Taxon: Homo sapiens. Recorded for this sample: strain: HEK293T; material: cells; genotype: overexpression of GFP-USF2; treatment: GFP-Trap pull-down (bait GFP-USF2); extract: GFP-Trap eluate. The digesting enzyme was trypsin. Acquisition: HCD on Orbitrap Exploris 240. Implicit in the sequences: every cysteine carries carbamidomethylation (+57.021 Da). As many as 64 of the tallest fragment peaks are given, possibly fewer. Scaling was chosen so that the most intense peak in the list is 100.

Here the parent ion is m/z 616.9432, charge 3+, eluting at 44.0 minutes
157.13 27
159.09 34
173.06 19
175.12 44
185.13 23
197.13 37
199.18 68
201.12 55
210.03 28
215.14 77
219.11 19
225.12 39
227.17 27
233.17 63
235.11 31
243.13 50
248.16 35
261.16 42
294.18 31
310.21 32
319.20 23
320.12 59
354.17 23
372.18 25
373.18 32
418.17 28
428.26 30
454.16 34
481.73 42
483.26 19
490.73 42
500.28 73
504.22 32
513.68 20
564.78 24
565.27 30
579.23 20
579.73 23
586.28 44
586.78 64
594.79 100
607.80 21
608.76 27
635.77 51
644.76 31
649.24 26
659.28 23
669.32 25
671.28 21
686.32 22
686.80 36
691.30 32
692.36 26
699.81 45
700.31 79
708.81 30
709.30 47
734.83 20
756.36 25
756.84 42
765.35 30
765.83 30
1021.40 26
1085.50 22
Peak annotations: 248.16 = y2; 319.20 = y3; 692.36 = y6; 708.81 = y12(2+); 765.35 = y13(2+); 173.06 = b2; 320.12 = b3; 579.23 = b10(2+); 635.77 = b11(2+); 700.31 = b12(2+); 699.81 = y12-H2O(2+); 756.36 = y13-H2O(2+); 756.84 = y13-NH3(2+); 513.68 = b9-H2O(2+); 691.30 = b12-H2O(2+); 579.73 = b10(2+) 13C
Possible identities:
1) GDFLFSSDHLIEMATK, carrying a calcium ion in place of two protons (+37.947 Da) at an undetermined site | 90%
Protein: Unconventional myosin-Ib (MYO1B, O43795)
Position in protein: 1061-1076